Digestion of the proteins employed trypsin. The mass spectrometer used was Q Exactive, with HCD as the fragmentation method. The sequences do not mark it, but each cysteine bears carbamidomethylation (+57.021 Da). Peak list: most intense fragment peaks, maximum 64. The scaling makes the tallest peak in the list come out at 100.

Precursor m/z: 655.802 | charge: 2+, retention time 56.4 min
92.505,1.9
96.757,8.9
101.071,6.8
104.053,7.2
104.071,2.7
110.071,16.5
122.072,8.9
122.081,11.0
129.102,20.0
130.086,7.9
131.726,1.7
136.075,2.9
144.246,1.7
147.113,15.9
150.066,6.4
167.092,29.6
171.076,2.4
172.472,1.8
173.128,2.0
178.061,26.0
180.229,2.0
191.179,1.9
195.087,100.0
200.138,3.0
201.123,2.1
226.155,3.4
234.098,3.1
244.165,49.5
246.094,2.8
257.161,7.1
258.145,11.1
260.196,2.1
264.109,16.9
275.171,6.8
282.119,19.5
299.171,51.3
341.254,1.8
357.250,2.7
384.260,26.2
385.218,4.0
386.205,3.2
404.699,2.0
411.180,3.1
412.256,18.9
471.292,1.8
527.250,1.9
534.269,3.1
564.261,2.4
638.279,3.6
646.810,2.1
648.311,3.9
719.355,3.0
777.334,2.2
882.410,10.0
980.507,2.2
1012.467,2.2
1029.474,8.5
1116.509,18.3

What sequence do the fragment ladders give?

The precursor m/z of 655.802 at charge 2+ translates to a neutral mass of 1309.589 Da.

The y ions, taken from the C-terminus, build up from water plus a proton (19.018):
y1 147.113: +128.095 = K
y2 275.171: +128.058 = Q
y4 534.269: +259.098 = a mass that would fit C(+57.02) + V, or M + Q
y5 648.311: +114.042 = N
y6 719.355: +71.044 = A
y7 882.410: +163.055 = Y
y8 1029.474: +147.064 = F
y9 1116.509: +87.035 = S
MH+ exceeds the last y ion by 194.09, corresponding to a mass that would fit G + H, or P + P

Reading the b ions from the N-terminus, with a proton (1.007) as the start:
b2 195.087: +194.080 = a mass that would fit G + H
b3 282.119: +87.032 = S
b? 777.334: +495.215 = a gap, left open

Result: <gap 194.080>SFYAN<gap 259.098>QK, incomplete where a mass is shown.

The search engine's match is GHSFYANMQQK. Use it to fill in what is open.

194.080 = GH (calculated 194.080)
259.098 = MQ (calculated 259.099)
The peptide's calculated mass is 1309.587 Da.

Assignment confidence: 99%
Matched peaks: b_2+ (195.087), a_2+ (167.092), y_1-H2O+ (129.102), b_3+ (282.119), y_9+ (1116.509), b_3-H2O+ (264.109), imm. H (110.071), y_1+ (147.113), y_2-NH3+ (258.145), y_7+ (882.410), y_8+ (1029.474), y_1-NH3+ (130.086), imm. M (104.053), y_2-H2O+ (257.161), imm. Q (101.071), y_2+ (275.171), y_3-H2O+ (385.218), y_5+ (648.311), y_3-NH3+ (386.205), y_4+ (534.269), b_4-H2O+ (411.180), y_6+ (719.355), imm. Y (136.075), y_8-NH3+ (1012.467), b_7+ (777.334)